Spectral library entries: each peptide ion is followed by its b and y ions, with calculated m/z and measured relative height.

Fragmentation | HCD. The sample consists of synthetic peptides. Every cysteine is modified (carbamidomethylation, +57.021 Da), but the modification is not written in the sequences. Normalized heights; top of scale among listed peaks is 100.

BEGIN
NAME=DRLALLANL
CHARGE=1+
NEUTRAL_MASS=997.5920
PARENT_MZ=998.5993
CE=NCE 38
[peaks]
246.1448; 14.0 = y2 / 272.1353; 55.8 = b2 / 317.1819; 7.0 = y3 / 385.2194; 11.6 = b3 / 430.2660; 4.7 = y4 /
456.2565; 23.3 = b4 / 569.3406; 27.9 = b5 / 682.4246; 20.9 = b6 / 753.4617; 48.8 = b7 / 867.5047; 20.9 = b8 /
883.5724; 100.0 = y8
END

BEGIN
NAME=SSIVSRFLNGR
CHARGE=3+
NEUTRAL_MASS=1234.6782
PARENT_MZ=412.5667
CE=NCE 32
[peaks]
175.0713; 9.0 = b2 / 175.1190; 7.0 = y1 / 232.1404; 3.0 = y2 / 288.1554; 1.0 = b3 / 346.1833; 4.0 = y3 /
381.7221; 2.0 = y6^2 / 425.2381; 32.0 = y7^2 / 459.2674; 5.0 = y4 / 474.7723; 100.0 = y8^2 / 531.3143; 61.0 = y9^2 /
574.8304; 22.0 = y10^2 / 606.3358; 9.0 = y5
END

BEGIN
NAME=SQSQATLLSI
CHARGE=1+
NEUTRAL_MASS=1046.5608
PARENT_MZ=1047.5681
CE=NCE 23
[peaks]
216.0979; 2.0 = b2 / 332.2180; 2.0 = y3 / 431.1885; 3.0 = b4 / 502.2256; 16.0 = b5 / 546.3497; 5.0 = y5 /
603.2733; 18.0 = b6 / 617.3868; 5.0 = y6 / 716.3574; 57.0 = b7 / 745.4454; 3.0 = y7 / 829.4414; 100.0 = b8 /
832.4775; 8.0 = y8 / 916.4734; 44.0 = b9
END

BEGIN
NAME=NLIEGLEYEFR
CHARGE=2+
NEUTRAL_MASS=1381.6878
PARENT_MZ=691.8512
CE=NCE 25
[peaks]
175.1190; 2.0 = y1 / 228.1343; 84.0 = b2 / 322.1874; 8.0 = y2 / 341.2183; 60.0 = b3 / 451.2299; 5.0 = y3 /
470.2609; 11.0 = b4 / 521.7457; 1.0 = y8^2 / 527.2824; 4.0 = b5 / 578.2877; 13.0 = y9^2 / 614.2933; 16.0 = y4 /
634.8297; 2.0 = y10^2 / 640.3665; 3.0 = b6 / 743.3359; 22.0 = y5 / 769.4091; 2.0 = b7 / 856.4199; 9.0 = y6 /
913.4414; 59.0 = y7 / 1042.4840; 100.0 = y8 / 1155.5681; 57.0 = y9
END

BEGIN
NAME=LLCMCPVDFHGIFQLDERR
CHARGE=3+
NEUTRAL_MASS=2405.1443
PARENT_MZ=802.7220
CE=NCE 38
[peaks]
175.1190; 79.0 = y1 / 227.1754; 42.0 = b2 / 230.6350; 3.0 = y3^2 / 331.2201; 17.0 = y2 / 387.2061; 41.0 = b3 /
460.2627; 34.0 = y3 / 567.3067; 16.0 = y9^2 / 575.2896; 5.0 = y4 / 635.8362; 23.0 = y10^2 / 709.3704; 100.0 = y11^2 /
766.8839; 21.0 = y12^2 / 816.4323; 16.0 = y6 / 864.9445; 79.0 = y14^2 / 944.9598; 27.0 = y15^2 / 1010.4800; 20.0 = y16^2 /
1090.4954; 19.0 = y17^2 / 1133.6062; 4.0 = y9
END

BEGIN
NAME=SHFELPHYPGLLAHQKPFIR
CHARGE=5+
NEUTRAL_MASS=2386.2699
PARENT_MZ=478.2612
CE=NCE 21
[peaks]
175.1190; 3.0 = y1 / 225.0982; 56.0 = b2 / 266.6657; 16.0 = y4^2 / 288.2030; 3.0 = y2 / 309.1837; 16.0 = y7^3 /
332.8628; 13.0 = y8^3 / 356.1767; 3.0 = b6^2 / 370.5575; 19.0 = y9^3 / 372.1666; 5.0 = b3 / 394.7425; 5.0 = y6^2 /
424.7061; 42.0 = b7^2 / 435.2714; 3.0 = y3 / 459.6102; 100.0 = y12^3 / 463.2720; 58.0 = y7^2 / 498.7905; 61.0 = y8^2 /
501.2092; 8.0 = b4 / 506.2378; 27.0 = b8^2 / 513.9647; 33.0 = y13^3 / 532.3242; 11.0 = y4 / 533.9404; 4.0 = b14^3 /
555.3326; 22.0 = y9^2 / 559.6509; 16.0 = y14^3 / 576.6266; 2.0 = b15^3 / 583.2749; 36.0 = b10^2 / 592.0019; 17.0 = y15^3 /
611.8746; 2.0 = y10^2 / 614.2933; 11.0 = b5 / 619.3250; 8.0 = b16^3 / 629.6966; 19.0 = y16^3 / 639.8170; 75.0 = b11^2 /
660.4191; 4.0 = y5 / 672.7108; 7.0 = y17^3 / 688.9117; 26.0 = y12^2 / 696.3589; 21.0 = b12^2 / 711.3461; 5.0 = b6 /
731.8775; 6.0 = b13^2 / 770.4434; 5.0 = y13^2 / 788.4777; 3.0 = y6 / 848.4050; 4.0 = b7 / 1011.4683; 3.0 = b8
END

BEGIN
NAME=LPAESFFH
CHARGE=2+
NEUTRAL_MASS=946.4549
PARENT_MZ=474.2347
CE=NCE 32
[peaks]
156.0768; 62.0 = y1 / 211.1441; 10.0 = b2 / 303.1452; 23.0 = y2 / 417.6927; 100.0 = y7^2 / 450.2136; 5.0 = y3 /
537.2456; 18.0 = y4 / 666.2882; 28.0 = y5 / 737.3253; 63.0 = y6 / 834.3781; 20.0 = y7
END

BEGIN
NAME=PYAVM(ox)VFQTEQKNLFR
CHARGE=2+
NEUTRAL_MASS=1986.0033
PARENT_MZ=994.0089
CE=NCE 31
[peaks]
175.1190; 13.0 = y1 / 261.1234; 50.0 = b2 / 322.1874; 4.0 = y2 / 332.1605; 100.0 = b3 / 431.2289; 48.0 = b4 /
435.2714; 9.0 = y3 / 549.3143; 29.0 = y4 / 578.2643; 48.0 = b5 / 655.8462; 7.0 = y10^2 / 677.3327; 30.0 = b6 /
778.8981; 18.0 = y12^2 / 805.4679; 19.0 = y6 / 824.4011; 13.0 = b7 / 828.4323; 15.0 = y13^2 / 863.9509; 23.0 = y14^2 /
934.5105; 30.0 = y7 / 945.4825; 6.0 = y15^2 / 1035.5582; 55.0 = y8 / 1163.6167; 56.0 = y9 / 1310.6852; 94.0 = y10 /
1409.7535; 46.0 = y11 / 1556.7889; 23.0 = y12
END

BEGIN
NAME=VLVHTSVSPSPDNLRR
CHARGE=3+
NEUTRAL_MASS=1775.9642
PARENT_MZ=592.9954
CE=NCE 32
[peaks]
175.1190; 12.0 = y1 / 213.1598; 38.0 = b2 / 279.6772; 17.0 = y4^2 / 312.2282; 3.0 = b3 / 385.7170; 6.0 = y6^2 /
449.2871; 7.0 = b4 / 477.7594; 8.0 = y8^2 / 521.2755; 14.0 = y9^2 / 550.3348; 4.0 = b5 / 558.3470; 8.0 = y4 /
570.8096; 10.0 = y10^2 / 614.3256; 49.0 = y11^2 / 637.3668; 2.0 = b6 / 664.8495; 100.0 = y12^2 / 733.3790; 53.0 = y13^2 /
736.4352; 1.0 = b7 / 770.4268; 3.0 = y6 / 782.9131; 29.0 = y14^2 / 823.4672; 2.0 = b8 / 839.4552; 3.0 = y15^2 /
954.5115; 3.0 = y8 / 1041.5436; 1.0 = y9 / 1219.6317; 1.0 = b12
END

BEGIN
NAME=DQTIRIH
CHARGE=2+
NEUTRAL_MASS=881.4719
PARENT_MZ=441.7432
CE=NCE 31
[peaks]
156.0768; 46.0 = y1 / 244.0928; 25.0 = b2 / 269.1608; 7.0 = y2 / 269.6766; 2.0 = y4^2 / 320.2005; 5.0 = y5^2 /
345.1405; 5.0 = b3 / 384.2298; 2.0 = y6^2 / 425.2619; 20.0 = y3 / 538.3460; 32.0 = y4 / 614.3256; 17.0 = b5 /
639.3937; 100.0 = y5 / 727.4097; 5.0 = b6
END

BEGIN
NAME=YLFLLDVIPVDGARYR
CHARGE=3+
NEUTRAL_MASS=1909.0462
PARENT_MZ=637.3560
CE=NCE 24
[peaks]
175.1190; 1.0 = y1 / 277.1547; 37.0 = b2 / 311.6746; 2.0 = y5^2 / 369.1881; 3.0 = y6^2 / 424.2231; 23.0 = b3 /
467.2487; 13.0 = y8^2 / 523.7907; 13.0 = y9^2 / 537.3071; 11.0 = b4 / 573.3250; 19.0 = y10^2 / 622.3420; 4.0 = y5 /
630.8384; 69.0 = y11^2 / 650.3912; 6.0 = b5 / 687.3804; 77.0 = y12^2 / 743.9225; 44.0 = y13^2 / 765.4182; 2.0 = b6 /
817.4567; 100.0 = y14^2 / 864.4866; 2.0 = b7 / 873.9987; 5.0 = y15^2 / 933.4901; 2.0 = y8 / 977.5706; 1.0 = b8
END

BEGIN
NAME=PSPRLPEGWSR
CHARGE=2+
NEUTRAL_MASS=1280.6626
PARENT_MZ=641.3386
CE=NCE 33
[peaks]
175.1190; 93.8 = y1 / 185.0921; 31.2 = b2 / 262.1510; 12.5 = y2 / 438.2459; 31.2 = b4 / 505.2518; 87.5 = y4 /
549.2961; 81.2 = y9^2 / 551.3300; 12.5 = b5 / 592.8122; 25.0 = y10^2 / 634.2944; 6.2 = y5 / 731.3471; 100.0 = y6 /
777.4254; 50.0 = b7 / 834.4468; 18.8 = b8 / 844.4312; 56.2 = y7 / 1020.5261; 18.8 = b9 / 1107.5582; 18.8 = b10
END

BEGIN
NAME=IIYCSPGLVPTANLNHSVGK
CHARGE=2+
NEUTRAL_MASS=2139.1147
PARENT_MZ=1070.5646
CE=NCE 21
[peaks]
204.1343; 3.0 = y2 / 227.1754; 4.0 = b2 / 303.2027; 3.0 = y3 / 390.2387; 8.0 = b3 / 527.2936; 5.0 = y5 /
550.2694; 6.0 = b4 / 637.3014; 17.0 = b5 / 641.3365; 5.0 = y6 / 752.4175; 14.0 = y15^2 / 754.4206; 2.0 = y7 /
791.3756; 4.0 = b7 / 795.9335; 8.0 = y16^2 / 868.4636; 5.0 = y8 / 875.9489; 14.0 = y17^2 / 904.4597; 16.0 = b8 /
939.5007; 3.0 = y9 / 957.4805; 29.0 = y18^2 / 969.0011; 2.0 = b18^2 / 1003.5281; 57.0 = b9 / 1137.6011; 100.0 = y11 /
1236.6696; 21.0 = y12 / 1349.7535; 3.0 = y13 / 1406.7750; 3.0 = y14 / 1503.8278; 37.0 = y15 / 1590.8599; 9.0 = y16 /
1750.8905; 4.0 = y17
END

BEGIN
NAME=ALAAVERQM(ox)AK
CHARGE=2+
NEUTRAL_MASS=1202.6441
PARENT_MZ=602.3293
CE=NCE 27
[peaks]
147.1128; 22.0 = y1 / 185.1284; 63.0 = b2 / 218.1499; 18.0 = y2 / 256.1656; 50.0 = b3 / 327.2027; 33.0 = b4 /
365.1853; 6.0 = y3 / 389.6974; 2.0 = y6^2 / 420.2403; 2.0 = b8^2 / 426.2711; 13.0 = b5 / 439.2317; 8.0 = y7^2 /
474.7502; 31.0 = y8^2 / 493.2439; 4.0 = y4 / 493.7580; 9.0 = b9^2 / 510.2688; 100.0 = y9^2 / 529.2766; 3.0 = b10^2 /
555.3137; 7.0 = b6 / 566.8108; 30.0 = y10^2 / 649.3450; 22.0 = y5 / 711.4148; 9.0 = b7 / 778.3876; 31.0 = y6 /
839.4734; 7.0 = b8 / 877.4560; 26.0 = y7 / 948.4931; 24.0 = y8 / 986.5088; 10.0 = b9 / 1019.5302; 38.0 = y9 /
1057.5459; 14.0 = b10
END